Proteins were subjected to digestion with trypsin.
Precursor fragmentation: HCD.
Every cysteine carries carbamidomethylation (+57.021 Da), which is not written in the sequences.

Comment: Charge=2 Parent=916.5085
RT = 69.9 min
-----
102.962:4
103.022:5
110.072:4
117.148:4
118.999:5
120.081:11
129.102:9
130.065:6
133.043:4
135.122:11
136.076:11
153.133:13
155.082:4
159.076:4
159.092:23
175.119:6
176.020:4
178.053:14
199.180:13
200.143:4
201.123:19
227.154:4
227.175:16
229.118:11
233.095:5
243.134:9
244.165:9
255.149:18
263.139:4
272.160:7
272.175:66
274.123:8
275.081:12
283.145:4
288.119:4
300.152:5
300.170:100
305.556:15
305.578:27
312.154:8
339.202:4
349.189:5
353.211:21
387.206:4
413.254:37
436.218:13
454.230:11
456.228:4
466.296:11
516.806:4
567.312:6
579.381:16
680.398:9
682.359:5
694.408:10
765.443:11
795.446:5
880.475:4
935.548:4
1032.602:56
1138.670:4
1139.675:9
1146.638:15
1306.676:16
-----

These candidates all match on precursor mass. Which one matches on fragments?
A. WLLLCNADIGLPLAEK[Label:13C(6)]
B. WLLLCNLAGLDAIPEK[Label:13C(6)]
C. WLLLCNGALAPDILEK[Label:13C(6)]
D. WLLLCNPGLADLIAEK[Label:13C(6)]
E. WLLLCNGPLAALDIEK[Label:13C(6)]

Option D.

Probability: 0.99
Peak annotations: 133.043 C(cam) immonium, 135.122 y1-H2O+, 153.133 y1+, 155.082 int. PG, 159.092 W immonium, 199.180 int. LL-CO, 201.123 int. DL-CO, 227.175 int. LL, 229.118 int. DL, 272.175 a2+, 274.123 int. LC, 275.081 int. CN, 300.152 int. LAD, 300.170 b2+, 339.202 int. PGLA, 353.211 y3+, 387.206 int. LLC, 413.254 b3+, 454.230 int. PGLAD, 466.296 y4+, 516.806 y10++, 567.312 int. PGLADL, 579.381 y5+, 694.408 y6+, 765.443 y7+, 935.548 y9+, 1032.602 y10+, 1146.638 y11+, 1306.676 y12+